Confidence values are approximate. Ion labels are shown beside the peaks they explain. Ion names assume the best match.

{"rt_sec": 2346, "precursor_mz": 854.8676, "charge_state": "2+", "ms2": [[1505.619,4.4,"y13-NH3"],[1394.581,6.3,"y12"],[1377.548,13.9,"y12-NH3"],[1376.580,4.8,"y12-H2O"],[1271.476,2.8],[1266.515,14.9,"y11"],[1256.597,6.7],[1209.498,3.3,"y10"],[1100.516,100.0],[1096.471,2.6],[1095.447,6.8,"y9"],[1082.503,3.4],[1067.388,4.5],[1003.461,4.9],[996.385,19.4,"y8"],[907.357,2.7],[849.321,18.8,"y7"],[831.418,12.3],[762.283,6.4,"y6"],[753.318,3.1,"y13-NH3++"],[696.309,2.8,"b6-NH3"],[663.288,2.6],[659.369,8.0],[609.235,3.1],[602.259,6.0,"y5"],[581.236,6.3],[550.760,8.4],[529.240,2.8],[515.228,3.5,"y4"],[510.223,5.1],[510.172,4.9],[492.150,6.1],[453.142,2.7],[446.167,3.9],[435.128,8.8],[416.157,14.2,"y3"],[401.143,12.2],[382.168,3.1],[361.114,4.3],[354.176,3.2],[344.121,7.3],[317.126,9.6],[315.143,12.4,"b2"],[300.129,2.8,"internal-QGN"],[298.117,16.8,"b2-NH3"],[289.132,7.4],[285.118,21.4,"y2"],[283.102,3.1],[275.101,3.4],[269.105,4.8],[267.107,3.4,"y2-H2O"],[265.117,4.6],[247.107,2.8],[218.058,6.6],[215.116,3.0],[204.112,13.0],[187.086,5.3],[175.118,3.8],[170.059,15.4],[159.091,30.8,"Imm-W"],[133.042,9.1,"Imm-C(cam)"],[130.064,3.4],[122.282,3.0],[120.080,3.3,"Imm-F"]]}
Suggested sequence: WQQGNVFSC(cam)SVMHE (secure)
PTMs: carbamidomethylation on C9 | Molecular formula: C73H105N21O23S2 | Calculated monoisotopic mass: 1707.7134 Da | Share of listed intensity explained: 42% | Bond coverage: 11 of 13 | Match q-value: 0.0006 | Observed mass: 1707.721 Da | Cleavage: one end was not made by the enzyme | Order not shown by the fragments: W1-Q2, H13-E14

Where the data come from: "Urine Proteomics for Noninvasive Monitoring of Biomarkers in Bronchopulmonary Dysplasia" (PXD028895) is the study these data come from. Species of origin: Homo sapiens. 50 µL urine processed by MStern Blotting (PVDF membrane-based 96-well digestion); LC-MS/MS on Q Exactive with data-dependent acquisition. Sample details: material: urine; time: within 72 hours of birth; extract: MStern Blotting tryptic digest. The proteins underwent trypsin digestion. Setup: Q Exactive, HCD.